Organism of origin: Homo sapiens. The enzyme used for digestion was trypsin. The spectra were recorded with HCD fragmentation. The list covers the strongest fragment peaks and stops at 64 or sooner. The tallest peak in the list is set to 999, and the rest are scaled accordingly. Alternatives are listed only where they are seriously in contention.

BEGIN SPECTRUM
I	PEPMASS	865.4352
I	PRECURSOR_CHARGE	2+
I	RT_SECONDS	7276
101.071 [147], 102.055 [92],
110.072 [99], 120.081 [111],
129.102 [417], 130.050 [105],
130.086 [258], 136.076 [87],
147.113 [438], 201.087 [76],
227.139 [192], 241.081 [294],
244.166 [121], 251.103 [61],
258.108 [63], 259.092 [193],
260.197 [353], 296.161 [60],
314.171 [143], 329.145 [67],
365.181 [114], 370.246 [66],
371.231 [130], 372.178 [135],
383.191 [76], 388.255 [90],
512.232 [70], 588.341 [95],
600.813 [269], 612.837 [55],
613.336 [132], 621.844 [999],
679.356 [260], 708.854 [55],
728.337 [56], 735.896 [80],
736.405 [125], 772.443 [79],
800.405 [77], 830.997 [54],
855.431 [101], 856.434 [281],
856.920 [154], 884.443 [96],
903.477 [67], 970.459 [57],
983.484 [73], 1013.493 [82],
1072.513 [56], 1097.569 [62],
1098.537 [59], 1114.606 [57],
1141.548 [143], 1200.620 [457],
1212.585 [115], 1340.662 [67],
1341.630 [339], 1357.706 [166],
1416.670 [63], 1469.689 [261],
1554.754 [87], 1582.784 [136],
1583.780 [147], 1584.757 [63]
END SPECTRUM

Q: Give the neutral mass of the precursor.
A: In daltons, 1728.856, from (m/z − 1.00728) × 2.

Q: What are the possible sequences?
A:
#1 [Acetyl]-ALSSEPAEMPRQFPK [firm]

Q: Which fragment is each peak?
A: 1200.620 y10 | 147.113 y1 | 129.102 y1-H2O | 856.434 parent-H2O^2 | 600.813 y10^2 | 1469.689 b13-NH3 | 130.086 y1-NH3 | 227.139 b2 | 856.920 parent-NH3^2 | 101.071 Imm-Q | 314.171 b3 | 244.166 y2 | 120.081 Imm-F | 102.055 Imm-E | 772.443 y6 | 800.405 y14-NH3^2 | 383.191 b4-H2O | 512.232 b5-H2O | 903.477 y7 | 296.161 b3-H2O | 708.854 y12^2

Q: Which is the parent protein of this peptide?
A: Isoform 1A of AMP deaminase 3 (AMPD3, Q01432-2), residues 2 to 16.